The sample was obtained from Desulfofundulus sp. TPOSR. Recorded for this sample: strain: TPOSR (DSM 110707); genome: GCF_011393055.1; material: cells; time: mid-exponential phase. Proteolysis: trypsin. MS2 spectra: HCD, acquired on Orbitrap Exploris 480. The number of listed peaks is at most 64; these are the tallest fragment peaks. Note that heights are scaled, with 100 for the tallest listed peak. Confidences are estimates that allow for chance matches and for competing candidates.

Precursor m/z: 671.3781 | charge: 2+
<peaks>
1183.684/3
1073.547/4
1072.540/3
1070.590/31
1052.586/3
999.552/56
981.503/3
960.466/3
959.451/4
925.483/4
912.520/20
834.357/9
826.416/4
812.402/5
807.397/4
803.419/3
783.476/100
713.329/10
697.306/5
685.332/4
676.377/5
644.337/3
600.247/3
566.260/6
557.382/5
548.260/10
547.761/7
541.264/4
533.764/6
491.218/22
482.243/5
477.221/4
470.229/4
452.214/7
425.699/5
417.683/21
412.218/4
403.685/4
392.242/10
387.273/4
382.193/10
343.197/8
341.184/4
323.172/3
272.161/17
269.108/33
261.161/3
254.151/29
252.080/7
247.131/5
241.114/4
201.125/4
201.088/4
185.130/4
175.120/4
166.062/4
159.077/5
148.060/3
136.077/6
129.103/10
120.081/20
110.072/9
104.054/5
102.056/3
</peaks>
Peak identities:
175.120 → y1 +R
387.273 → y3 +VL
557.382 → y5 +AV
783.476 → y7 +PE
392.242 → y7^2+
912.520 → y8 +E
999.552 → y9 +S
1070.590 → y10 +A
1183.684 → y11 +L
159.077 → b2 +AS
272.161 → b3 +L
343.197 → b4 +A
1052.586 → y10-18
254.151 → b3-18
412.218 → b5-18
541.264 → b6-18
185.130 → int LA
201.088 → int EA
201.125 → int SL
102.056 → immonium E
Top candidate: ASLASEPEAVVLR (confidence 0.99)
Modifications: none | Elemental formula: C58H100N16O20 | Calculated monoisotopic mass: 1340.7300 Da | Mass error: +8.7 ppm | Bonds covered: 8 of 12 | Protein match: DUF3786 domain-containing protein (SAMN02745219_00942, A0A1M6DKE7) | Location: 16-28 | Termini: one end was not made by the enzyme | Order not fixed by the main ion series: A1-S2, P7-E8, A9-V10, V11-L12